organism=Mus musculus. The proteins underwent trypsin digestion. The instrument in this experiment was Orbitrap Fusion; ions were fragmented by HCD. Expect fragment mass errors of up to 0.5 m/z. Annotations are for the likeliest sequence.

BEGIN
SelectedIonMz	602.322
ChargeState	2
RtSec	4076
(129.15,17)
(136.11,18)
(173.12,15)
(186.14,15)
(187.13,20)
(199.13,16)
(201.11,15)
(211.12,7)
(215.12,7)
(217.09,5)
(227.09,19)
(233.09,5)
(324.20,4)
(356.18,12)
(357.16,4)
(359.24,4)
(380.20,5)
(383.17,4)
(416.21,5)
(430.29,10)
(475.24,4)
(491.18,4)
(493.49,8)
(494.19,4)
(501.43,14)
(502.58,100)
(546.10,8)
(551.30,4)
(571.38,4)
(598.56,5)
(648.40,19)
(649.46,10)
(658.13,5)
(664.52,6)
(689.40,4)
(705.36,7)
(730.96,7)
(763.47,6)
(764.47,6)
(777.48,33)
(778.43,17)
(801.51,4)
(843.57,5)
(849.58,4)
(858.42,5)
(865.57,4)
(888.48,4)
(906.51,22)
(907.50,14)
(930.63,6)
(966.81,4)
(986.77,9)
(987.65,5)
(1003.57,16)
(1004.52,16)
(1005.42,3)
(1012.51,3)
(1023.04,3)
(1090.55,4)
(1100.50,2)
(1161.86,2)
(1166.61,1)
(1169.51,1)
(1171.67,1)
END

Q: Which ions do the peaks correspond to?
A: 359.24: y3 +ALR | 430.29: y4 +A | 501.43: y5 +A | 648.40: y6 +F | 777.48: y7 +E | 906.51: y8 +E | 1003.57: y9 +P | 502.58: y9++ | 1090.55: y10 +S | 201.11: b2 +LS | 493.49: y9-H2O++ | 173.12: a2 | 649.46: y6 isotope | 778.43: y7 isotope | 907.50: y8 isotope

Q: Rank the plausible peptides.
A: LSPEEFAAALR [high, 99%]

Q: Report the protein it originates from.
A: DNA repair protein REV1 (Rev1, Q920Q2), residues 583 to 593.

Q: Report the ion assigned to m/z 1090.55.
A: m/z 1090.55, ion y10, the last 10 residues (SPEEFAAALR), charge 1+.